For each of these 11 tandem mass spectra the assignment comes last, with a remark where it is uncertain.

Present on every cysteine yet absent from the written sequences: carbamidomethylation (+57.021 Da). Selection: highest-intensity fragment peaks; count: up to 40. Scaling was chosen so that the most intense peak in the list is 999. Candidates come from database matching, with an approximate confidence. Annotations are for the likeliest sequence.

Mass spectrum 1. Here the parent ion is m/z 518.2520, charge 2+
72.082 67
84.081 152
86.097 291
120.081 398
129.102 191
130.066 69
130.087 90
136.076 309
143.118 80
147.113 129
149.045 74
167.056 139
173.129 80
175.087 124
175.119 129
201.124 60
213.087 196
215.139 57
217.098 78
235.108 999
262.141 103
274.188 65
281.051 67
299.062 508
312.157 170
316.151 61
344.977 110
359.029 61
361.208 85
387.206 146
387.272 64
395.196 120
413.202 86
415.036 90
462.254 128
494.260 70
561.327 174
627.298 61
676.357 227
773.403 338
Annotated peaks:
ion	m/z
y1	147.113
y2	262.141
y3	361.208
y4	462.254
y5	561.327
y6	676.357
y7	773.403
y7 2+	387.206
y1-H2O	129.102
y1-NH3	130.087
a2	235.108
int. VT-CO	173.129
int. VT	201.124
int. PD	213.087
int. PDV	312.157
int. DVT	316.151
int. PDVT	413.202
int. PDVTVD	627.298
immonium V	72.082
immonium K-NH3	84.081
immonium F	120.081
Plausible peptides:
1. DFPDVTVDK | 99%
Bonds covered: 7 of 8
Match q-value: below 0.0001
Protein match: D-malate dehydrogenase (decarboxylating) (BJF96_g6587, A0A2J8BZI8)
Location: 218-226

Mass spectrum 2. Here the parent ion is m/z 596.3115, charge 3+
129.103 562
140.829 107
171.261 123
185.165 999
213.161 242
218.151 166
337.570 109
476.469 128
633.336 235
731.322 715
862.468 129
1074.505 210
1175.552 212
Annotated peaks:
ion	m/z
y2	218.151
y7	731.322
y11	1074.505
y12	1175.552
b2	213.161
y1-H2O	129.103
a2	185.165
Plausible peptides:
1. VLAGGTLTGTGKPGDDEAK | 90%
Bonds covered: 5 of 18
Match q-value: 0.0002
Protein match: cysteine--tRNA ligase (BJF96_g6768, A0A2J8CUM2)
Location: 143-161

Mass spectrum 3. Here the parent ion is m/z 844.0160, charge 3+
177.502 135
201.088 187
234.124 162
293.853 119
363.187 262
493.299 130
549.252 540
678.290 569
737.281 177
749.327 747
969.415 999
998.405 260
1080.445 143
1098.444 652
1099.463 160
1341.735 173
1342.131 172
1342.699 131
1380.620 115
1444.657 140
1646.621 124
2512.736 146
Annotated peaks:
ion	m/z
y3	363.187
y5	549.252
y6	678.290
y7	749.327
y9	969.415
y10	1098.444
b7	737.281
b9	998.405
y10-H2O	1080.445
int. AE	201.088
Plausible peptides:
1. AAYDCGVNFFDTAEGYAEGESEK | 90%
Bonds covered: 8 of 22
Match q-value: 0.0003

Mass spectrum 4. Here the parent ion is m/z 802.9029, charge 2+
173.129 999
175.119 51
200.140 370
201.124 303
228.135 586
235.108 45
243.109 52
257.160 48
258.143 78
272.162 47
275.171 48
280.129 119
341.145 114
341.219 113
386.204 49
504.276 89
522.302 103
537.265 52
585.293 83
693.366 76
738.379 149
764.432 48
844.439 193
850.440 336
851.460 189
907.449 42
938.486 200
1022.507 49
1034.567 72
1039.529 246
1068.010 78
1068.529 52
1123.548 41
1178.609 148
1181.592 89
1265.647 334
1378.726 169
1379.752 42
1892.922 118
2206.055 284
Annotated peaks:
ion	m/z
y1	175.119
y5	585.293
y8	850.440
b3	341.145
y14-H2O 2+	738.379
b5-H2O	537.265
Plausible peptides:
1. [-17.0265]-QQTLTAEPPAPPESR | 90%
Bonds covered: 4 of 14
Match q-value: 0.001
Protein match: EF hand domain-containing protein (BJF96_g4904, A0A2J8FRU8)
Location: 808-822

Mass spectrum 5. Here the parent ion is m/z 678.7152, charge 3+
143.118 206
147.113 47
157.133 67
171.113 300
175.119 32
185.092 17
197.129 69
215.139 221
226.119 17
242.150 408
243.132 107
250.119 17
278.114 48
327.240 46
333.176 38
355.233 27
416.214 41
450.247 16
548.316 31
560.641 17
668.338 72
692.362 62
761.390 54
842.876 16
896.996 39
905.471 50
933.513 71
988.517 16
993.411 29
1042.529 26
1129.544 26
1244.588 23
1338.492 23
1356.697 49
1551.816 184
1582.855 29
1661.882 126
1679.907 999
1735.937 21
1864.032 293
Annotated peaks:
ion	m/z
y1	147.113
y9 2+	548.316
y14	1582.855
y15	1679.907
y16 2+	896.996
y17	1864.032
b2	171.113
b3	242.150
b4	355.233
y3-H2O	327.240
y15-H2O	1661.882
a2	143.118
int. PS	185.092
Plausible peptides:
1. AVAIPSISAEPERRPDVVK | 90%
Bonds covered: 6 of 18
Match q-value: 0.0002
Protein match: Peptidase M20 dimerisation domain-containing protein (BJF96_g7025, A0A2J8DQE1)
Location: 26-44

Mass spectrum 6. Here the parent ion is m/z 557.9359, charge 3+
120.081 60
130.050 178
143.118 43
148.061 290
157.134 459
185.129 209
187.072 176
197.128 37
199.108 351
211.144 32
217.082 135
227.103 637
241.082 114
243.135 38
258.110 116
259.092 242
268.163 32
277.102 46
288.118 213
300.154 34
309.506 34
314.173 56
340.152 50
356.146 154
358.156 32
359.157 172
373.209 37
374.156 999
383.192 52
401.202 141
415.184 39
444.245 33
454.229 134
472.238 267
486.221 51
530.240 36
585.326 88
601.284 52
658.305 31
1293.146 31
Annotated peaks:
ion	m/z
y1	148.061
y2	277.102
y3	374.156
b2	185.129
b4	401.202
b5	472.238
b6	585.326
y1-H2O	130.050
y2-H2O	259.092
y3-H2O	356.146
b3-H2O	268.163
b4-H2O	383.192
b5-H2O	454.229
a2	157.134
a4	373.209
a5	444.245
int. DA	187.072
int. VP	197.128
int. PE-CO	199.108
int. TD	217.082
int. PE	227.103
int. IE	243.135
int. EAG	258.110
int. TDA	288.118
int. DAI	300.154
int. AIE	314.173
int. GELD	415.184
Plausible peptides:
1. AITDAIEAGELDVPEE | 90%
Bonds covered: 7 of 15
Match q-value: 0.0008
Protein match: 60S ribosomal protein L12 (BJF96_g9574, A0A2J8F005)
Location: 150-165

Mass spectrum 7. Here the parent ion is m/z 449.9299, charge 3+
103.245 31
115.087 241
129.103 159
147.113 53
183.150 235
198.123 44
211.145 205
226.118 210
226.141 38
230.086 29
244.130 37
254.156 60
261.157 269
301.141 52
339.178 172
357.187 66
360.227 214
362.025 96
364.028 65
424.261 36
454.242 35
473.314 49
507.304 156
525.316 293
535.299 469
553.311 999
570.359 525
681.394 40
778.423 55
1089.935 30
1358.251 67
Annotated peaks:
ion	m/z
y1	147.113
y2	261.157
y3	360.227
y4	473.314
y5	570.359
b3	357.187
b4	454.242
b5	553.311
b7	778.423
y1-H2O	129.103
y2-NH3	244.130
y6-NH3	681.394
b3-H2O	339.178
b5-H2O	535.299
a5	525.316
int. PI-CO	183.150
int. PQ-CO	198.123
int. PI	211.145
int. PQ	226.118
Plausible peptides:
1. EARPVPQPIVNK | 99%
Bonds covered: 8 of 11
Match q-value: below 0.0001

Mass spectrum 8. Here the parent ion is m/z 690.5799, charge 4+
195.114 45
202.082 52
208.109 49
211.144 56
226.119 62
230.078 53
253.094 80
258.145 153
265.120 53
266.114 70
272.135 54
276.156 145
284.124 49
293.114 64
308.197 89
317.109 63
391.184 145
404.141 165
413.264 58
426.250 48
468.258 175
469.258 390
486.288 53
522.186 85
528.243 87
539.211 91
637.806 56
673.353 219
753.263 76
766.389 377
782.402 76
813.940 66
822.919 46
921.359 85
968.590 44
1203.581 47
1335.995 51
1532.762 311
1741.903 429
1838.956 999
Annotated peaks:
ion	m/z
y2	276.156
y3	391.184
y4	528.243
y14 2+	766.389
y15 2+	822.919
y16	1741.903
y17	1838.956
b4	404.141
b7	753.263
b9	921.359
y2-H2O	258.145
int. PP	195.114
int. SN	202.082
int. PL	211.144
int. GPA	226.119
int. ND	230.078
int. HD	253.094
int. YE-CO	265.120
int. EGP-H2O	266.114
int. EGP	284.124
int. YE	293.114
int. PPL	308.197
int. SND	317.109
int. NDYE	522.186
Plausible peptides:
1. SSNDYEGPAPPLPGPRPSQQGVHDEK | 90%
Bonds covered: 9 of 25
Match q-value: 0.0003
Protein match: Ysc84 actin-binding domain-containing protein (BJF96_g4041, A0A2J8C6X9)
Location: 116-141

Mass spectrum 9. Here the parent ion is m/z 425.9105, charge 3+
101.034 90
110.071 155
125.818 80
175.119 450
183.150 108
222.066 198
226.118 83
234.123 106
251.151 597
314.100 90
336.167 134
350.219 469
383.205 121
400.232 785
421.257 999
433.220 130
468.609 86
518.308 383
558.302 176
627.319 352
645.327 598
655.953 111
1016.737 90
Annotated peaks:
ion	m/z
y1	175.119
y3	400.232
y5	558.302
y6	645.327
b2	251.151
b3	350.219
b4	421.257
b5	518.308
y3-NH3	383.205
y6-H2O	627.319
int. PQ	226.118
immonium H	110.071
Plausible peptides:
1. LHVAPISGTPQR | 99%
Bonds covered: 8 of 11
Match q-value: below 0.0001

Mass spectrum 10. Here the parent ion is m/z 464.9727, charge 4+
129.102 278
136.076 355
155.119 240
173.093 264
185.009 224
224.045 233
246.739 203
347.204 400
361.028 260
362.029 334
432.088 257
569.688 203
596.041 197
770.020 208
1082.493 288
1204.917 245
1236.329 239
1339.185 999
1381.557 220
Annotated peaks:
ion	m/z
y3	347.204
y9	1082.493
immonium Y	136.076
Plausible peptides:
1. M[+15.9949]VAEAEKYAEEDKATR | 60%

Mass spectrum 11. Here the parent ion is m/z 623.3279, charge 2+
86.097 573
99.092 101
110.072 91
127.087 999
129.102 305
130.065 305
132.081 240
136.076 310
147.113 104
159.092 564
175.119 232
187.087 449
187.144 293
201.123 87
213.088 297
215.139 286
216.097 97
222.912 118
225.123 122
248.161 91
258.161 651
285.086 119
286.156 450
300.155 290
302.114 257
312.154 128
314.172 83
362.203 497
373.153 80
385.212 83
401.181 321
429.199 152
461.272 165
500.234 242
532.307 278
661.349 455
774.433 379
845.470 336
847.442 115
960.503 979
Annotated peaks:
ion	m/z
y1	147.113
y2	248.161
y3	362.203
y4	461.272
y5	532.307
y6	661.349
y7	774.433
y8	845.470
y9	960.503
b2	286.156
b3	401.181
y1-H2O	129.102
a2	258.161
int. NT	216.097
int. DAI	300.155
int. WD	302.114
int. AIE	314.172
int. WDA	373.153
int. DAIE	429.199
immonium L/I	86.097
immonium W	159.092
Plausible peptides:
1. VWDAIEAVNTK | 99%
Bonds covered: 9 of 10
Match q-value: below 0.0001

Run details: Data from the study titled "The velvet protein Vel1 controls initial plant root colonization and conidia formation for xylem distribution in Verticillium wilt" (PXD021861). Sample from Verticillium dahliae JR2. Proteolysis was carried out with trypsin. Instrument = Q Exactive HF. The peak lists were processed by MaxQuant, which moves fragments of known charge to their 1+ m/z.